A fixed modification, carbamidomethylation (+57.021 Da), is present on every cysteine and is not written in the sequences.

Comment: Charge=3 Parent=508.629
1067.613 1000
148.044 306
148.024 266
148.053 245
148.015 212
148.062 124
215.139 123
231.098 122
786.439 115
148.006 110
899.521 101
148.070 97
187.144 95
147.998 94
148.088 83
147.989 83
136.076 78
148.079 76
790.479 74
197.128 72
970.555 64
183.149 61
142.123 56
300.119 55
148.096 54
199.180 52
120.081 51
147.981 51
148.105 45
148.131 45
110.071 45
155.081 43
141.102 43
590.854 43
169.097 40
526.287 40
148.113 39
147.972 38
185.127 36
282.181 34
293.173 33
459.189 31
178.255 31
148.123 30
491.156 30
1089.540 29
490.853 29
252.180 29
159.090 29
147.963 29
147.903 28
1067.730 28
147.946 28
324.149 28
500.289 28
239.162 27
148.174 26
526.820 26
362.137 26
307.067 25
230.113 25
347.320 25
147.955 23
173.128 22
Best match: LTELPALFLHSFK[Label:13C(6)15N(2)], probability 99%
Mods: a heavy SILAC label on K13; Elemental formula: C68[13C]6H114N14[15N]2O18; Theoretical neutral mass: 1522.8639 Da; Explained intensity: 35%; Source protein: Leucine-rich repeat serine/threonine-protein kinase 1 (LRRK1, Q38SD2); Location: 392-404; Organism: Homo sapiens
Identified fragments:
H immonium	110.071
F immonium	120.081
a2	187.144
b2-H2O	197.128
b2	215.139
int. LPA	282.181
y4	526.287
y10++	590.854
y6	786.439
y7	899.521
y8	970.555
y9	1067.613

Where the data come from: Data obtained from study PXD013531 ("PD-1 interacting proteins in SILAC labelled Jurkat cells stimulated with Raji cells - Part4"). Sample organism: Homo sapiens. Peptides were produced with trypsin as the protease. MS used: Orbitrap Fusion Lumos. Fragment peaks have been charge-reduced to 1+ wherever their charge could be determined.